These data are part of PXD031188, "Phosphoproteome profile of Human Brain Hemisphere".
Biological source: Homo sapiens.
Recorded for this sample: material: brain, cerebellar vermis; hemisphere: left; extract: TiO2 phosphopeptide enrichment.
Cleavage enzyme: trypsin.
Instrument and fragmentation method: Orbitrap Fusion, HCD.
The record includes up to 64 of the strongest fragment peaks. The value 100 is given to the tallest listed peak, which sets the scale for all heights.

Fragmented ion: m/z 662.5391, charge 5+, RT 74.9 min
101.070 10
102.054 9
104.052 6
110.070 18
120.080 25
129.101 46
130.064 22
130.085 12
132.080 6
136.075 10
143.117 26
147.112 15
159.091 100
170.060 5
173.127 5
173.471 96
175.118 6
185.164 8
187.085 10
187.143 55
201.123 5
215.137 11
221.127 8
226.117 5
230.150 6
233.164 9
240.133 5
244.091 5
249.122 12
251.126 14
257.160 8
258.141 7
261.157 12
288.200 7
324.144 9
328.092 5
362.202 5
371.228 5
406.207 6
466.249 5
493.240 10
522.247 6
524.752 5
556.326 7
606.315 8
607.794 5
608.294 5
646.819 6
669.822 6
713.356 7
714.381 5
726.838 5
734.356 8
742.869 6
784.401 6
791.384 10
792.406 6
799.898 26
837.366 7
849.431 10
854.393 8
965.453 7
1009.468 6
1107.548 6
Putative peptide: GIWHNDNKTFLVWVNEEDHLRVISMQK (highly likely, 90%)
Modifications: none; Molecular formula: C149H226N42O42S; Calculated monoisotopic mass: 3307.6561 Da; Precursor error: +0.9 ppm; Intensity explained: 50%; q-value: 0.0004; Organism: Homo sapiens
Matched peaks: 101.070 = immonium Q; 102.054 = immonium E; 104.052 = immonium M; 110.070 = immonium H; 120.080 = immonium F; 129.101 = y1-18; 130.085 = y1-17; 143.117 = a2; 147.112 = y1; 159.091 = immonium W; 257.160 = y2-18; 258.141 = y2-17; 362.202 = TFL internal; 406.207 = y3; 493.240 = y4; 524.752 = b9-18^2; 556.326 = y9^2; 606.315 = y5; 608.294 = b5; 713.356 = b12^2; 734.356 = y12-17^2; 742.869 = y12^2; 791.384 = y13-17^2; 799.898 = y13^2; 837.366 = b7; 849.431 = y14^2; 965.453 = b8